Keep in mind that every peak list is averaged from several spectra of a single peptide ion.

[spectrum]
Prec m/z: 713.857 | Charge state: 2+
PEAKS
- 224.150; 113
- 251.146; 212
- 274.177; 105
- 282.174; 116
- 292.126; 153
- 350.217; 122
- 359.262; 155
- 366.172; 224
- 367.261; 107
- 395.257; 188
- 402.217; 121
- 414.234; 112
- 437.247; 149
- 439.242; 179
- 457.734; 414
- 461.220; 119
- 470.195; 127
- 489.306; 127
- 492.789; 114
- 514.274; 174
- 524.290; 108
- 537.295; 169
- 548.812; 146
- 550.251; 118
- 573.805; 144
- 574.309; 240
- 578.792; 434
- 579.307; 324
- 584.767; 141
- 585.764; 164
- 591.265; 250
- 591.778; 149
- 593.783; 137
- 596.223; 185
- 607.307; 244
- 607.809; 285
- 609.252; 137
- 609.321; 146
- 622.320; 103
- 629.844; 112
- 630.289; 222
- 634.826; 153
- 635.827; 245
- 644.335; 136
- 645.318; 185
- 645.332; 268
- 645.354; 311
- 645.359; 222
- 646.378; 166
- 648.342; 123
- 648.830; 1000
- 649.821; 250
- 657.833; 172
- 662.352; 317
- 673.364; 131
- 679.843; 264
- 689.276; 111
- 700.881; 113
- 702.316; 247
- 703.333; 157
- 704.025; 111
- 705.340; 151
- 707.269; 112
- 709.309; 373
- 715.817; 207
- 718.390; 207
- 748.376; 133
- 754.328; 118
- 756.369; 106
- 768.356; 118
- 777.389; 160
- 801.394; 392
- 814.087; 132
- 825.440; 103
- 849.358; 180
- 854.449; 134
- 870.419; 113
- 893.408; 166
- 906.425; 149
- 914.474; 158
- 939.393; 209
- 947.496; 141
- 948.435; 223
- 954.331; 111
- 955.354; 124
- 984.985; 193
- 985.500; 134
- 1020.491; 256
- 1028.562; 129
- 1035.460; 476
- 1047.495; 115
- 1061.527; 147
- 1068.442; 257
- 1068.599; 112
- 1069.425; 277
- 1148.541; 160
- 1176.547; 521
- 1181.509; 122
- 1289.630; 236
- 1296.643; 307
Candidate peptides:
* HLDDDITEELVK (firm)
Chemical formula: C61H99N15O24 | Theoretical neutral mass: 1425.6987 Da | Intensity explained: 19% | Stretches of unproven order: T7-E8, V11-K12
Annotated peaks: 359.26: y3 | 718.39: y6 | 1061.53: y9 | 1176.55: y10 | 1289.63: y11 | 645.33: y11(2+) | 251.15: b2 | 366.17: b3 | 596.22: b5 | 709.31: b6 | 939.39: b8 | 470.20: b8(2+) | 1068.44: b9 | 1181.51: b10 | 591.27: b10(2+) | 705.34: precursor-17(2+)

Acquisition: This one is from Zea mays. Frag. method: CID.